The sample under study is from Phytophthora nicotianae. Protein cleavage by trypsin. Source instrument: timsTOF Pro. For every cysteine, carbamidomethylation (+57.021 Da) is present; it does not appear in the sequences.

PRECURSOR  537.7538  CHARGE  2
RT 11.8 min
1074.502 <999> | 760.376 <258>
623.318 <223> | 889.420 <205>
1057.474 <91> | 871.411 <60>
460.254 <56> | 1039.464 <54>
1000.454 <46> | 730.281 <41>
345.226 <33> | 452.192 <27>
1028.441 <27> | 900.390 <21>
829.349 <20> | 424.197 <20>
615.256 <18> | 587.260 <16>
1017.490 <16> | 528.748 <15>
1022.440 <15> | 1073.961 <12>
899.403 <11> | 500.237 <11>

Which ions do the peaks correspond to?
* 1074.502 = prec
* 760.376 = y6
* 623.318 = y5
* 889.420 = y7
* 871.411 = y7-H2O
* 460.254 = y4
* 1000.454 = y8-NH3
* 730.281 = b6
* 345.226 = y3
* 452.192 = b4
* 900.390 = b8
* 829.349 = b7
* 424.197 = a4
* 615.256 = b5
* 587.260 = a5
* 528.748 = prec-H2O(2+)
* 500.237 = y8-H2O(2+)

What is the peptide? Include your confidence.
GQEHYDVAR 0.99